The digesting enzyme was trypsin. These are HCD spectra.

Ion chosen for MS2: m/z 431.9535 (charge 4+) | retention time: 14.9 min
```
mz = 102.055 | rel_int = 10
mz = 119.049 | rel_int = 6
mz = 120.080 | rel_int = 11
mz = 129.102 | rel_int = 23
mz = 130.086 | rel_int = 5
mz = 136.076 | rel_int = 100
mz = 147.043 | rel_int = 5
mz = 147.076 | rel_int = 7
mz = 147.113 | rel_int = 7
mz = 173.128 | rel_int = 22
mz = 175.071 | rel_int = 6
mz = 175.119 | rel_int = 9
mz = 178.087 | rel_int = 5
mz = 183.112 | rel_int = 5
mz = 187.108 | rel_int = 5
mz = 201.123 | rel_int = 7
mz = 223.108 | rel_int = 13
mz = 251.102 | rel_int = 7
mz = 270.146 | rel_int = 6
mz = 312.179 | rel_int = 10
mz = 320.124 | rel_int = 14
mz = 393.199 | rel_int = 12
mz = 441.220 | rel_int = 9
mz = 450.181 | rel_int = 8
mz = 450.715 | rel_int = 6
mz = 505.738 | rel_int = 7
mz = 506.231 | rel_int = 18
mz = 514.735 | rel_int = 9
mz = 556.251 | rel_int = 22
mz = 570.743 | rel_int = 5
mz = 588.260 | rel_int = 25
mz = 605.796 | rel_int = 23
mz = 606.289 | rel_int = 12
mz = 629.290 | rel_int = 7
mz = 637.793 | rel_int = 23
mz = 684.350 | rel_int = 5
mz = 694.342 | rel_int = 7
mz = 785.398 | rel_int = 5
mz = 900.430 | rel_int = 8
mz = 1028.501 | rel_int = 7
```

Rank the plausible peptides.
YSSIVM[+15.9949]QDTKDEHR (very strong)

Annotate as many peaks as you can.
  175.119 y1
  312.179 y2
  441.220 y3
  556.251 y4
  684.350 y5
  785.398 y6
  393.199 y6(2+)
  900.430 y7
  450.715 y7(2+)
  514.735 y8(2+)
  588.260 y9(2+)
  637.793 y10(2+)
  694.342 y11(2+)
  251.102 b2
  505.738 y8-18(2+)
  506.231 y8-17(2+)
  605.796 y10-64(2+)
  629.290 y10-17(2+)
  320.124 b3-18
  223.108 a2
  147.076 internal-SS-28
  173.128 internal-SI-28
  175.071 internal-SS
  183.112 internal-SI-18
  201.123 internal-SI
  102.055 immonium E
  136.076 immonium Y

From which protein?
Armadillo-like helical domain-containing protein 3 (ARMH3, Q5T2E6), residues 374 to 387.

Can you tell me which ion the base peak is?
m/z 136.076 corresponds to immonium Y, i.e. the immonium ion of tyrosine.

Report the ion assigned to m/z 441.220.
Ion y3 is the peak at m/z 441.220: the last 3 residues (EHR), charge 1+.

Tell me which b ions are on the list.
b2.